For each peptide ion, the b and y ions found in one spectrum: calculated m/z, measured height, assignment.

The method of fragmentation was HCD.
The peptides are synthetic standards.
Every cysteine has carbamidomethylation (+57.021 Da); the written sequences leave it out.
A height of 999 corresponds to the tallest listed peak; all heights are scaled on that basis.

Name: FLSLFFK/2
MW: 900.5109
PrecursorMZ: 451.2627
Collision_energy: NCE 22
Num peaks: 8
147.11 20 y1
261.16 270 b2
294.18 30 y2
348.19 40 b3
441.25 40 y3
554.33 40 y4
641.37 999 y5
754.45 150 y6

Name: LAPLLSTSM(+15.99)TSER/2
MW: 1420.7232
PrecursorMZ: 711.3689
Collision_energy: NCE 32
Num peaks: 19
175.12 80 y1
185.13 70 b2
282.18 180 b3
304.16 10 y2
391.19 30 y3
395.27 120 b4
492.24 60 y4
508.35 50 b5
514.24 30 y9++
570.78 10 y10++
619.31 659 y11++
639.28 60 y5
654.83 60 y12++
726.31 190 y6
827.36 290 y7
914.39 999 y8
1027.47 839 y9
1140.56 210 y10
1237.61 150 y11

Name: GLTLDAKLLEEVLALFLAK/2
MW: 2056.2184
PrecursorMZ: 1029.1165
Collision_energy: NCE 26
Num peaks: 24
218.15 135 y2
331.23 270 y3
478.30 675 y4
500.27 135 b5
571.31 243 b6
591.39 162 y5
662.42 243 y6
698.41 216 b13++
733.93 999 b14++
779.48 243 y14++
812.49 756 b8
864.00 513 b16++
925.57 540 b9
1003.62 459 y9
1054.61 162 b10
1132.66 756 y10
1183.66 162 b11
1245.75 891 y11
1282.73 189 b12
1358.83 864 y12
1395.81 162 b13
1466.85 162 b14
1486.92 216 y13
1579.93 216 b15

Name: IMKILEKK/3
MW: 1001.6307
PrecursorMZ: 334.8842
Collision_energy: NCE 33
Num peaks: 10
147.11 809 y1
275.21 879 y2
373.23 300 b3
379.76 130 y6++
404.25 400 y3
445.28 80 y7++
486.31 60 b4
517.33 679 y4
630.42 999 y5
758.51 260 y6

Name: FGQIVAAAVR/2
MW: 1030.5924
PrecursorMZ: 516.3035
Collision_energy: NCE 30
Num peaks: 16
175.12 60 y1
205.10 100 b2
274.19 30 y2
293.69 30 y6++
333.16 669 b3
345.22 90 y3
414.26 20 y8++
416.26 210 y4
446.24 110 b4
487.30 669 y5
545.31 40 b5
586.37 999 y6
616.35 10 b6
699.45 589 y7
827.51 70 y8
884.53 170 y9

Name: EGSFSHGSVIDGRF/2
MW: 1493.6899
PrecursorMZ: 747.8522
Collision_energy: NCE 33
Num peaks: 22
166.09 70 y1
274.10 110 b3
322.19 450 y2
379.21 879 y3
494.25 470 y9++
537.77 230 y10++
607.32 140 y5
611.30 90 y11++
645.26 120 b6
654.82 80 y12++
665.31 230 b13++
683.33 130 y13++
702.28 70 b7
706.39 100 y6
789.32 60 b8
793.42 250 y7
850.44 999 y8
888.38 60 b9
987.50 410 y9
1001.47 40 b10
1074.53 280 y10
1116.50 140 b11